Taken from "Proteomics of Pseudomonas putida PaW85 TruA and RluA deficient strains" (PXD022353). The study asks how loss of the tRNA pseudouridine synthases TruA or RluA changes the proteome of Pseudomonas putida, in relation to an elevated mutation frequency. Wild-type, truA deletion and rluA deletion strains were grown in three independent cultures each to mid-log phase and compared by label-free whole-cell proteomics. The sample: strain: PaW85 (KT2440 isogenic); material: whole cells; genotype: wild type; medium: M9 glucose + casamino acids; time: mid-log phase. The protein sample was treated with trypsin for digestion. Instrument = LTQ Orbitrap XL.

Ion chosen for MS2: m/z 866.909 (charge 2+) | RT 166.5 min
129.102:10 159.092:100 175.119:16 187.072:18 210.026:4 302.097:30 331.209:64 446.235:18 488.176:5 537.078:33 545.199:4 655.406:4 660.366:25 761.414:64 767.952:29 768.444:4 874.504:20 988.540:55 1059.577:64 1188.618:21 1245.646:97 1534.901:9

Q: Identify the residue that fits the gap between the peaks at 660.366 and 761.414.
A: The match is threonine (T): gap 101.048, residue mass 101.048.

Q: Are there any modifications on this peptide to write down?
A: The answer is no.

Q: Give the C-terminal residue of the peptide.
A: The residue is arginine (R).

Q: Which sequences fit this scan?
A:
* DADWGEANLTTIDGVR (99%)

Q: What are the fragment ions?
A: 175.119 y1+ +R, 331.209 y3+ +GV, 446.235 y4+ +D, 660.366 y6+ +TI, 761.414 y7+ +T, 874.504 y8+ +L, 988.540 y9+ +N, 1059.577 y10+ +A, 1188.618 y11+ +E, 1245.646 y12+ +G, 187.072 b2+ +DA, 302.097 b3+ +D, 488.176 b4+ +W, 545.199 b5+ +G, 159.092 immonium W

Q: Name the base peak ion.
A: The ion immonium W gives the peak at m/z 159.092; it corresponds to the immonium ion of tryptophan.

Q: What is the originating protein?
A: Phosphomannomutase/phosphoglucomutase (algC, Q88C93), residues 395 to 410.

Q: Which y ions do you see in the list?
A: y1, y3, y4, y6, y7, y8, y9, y10, y11 and y12.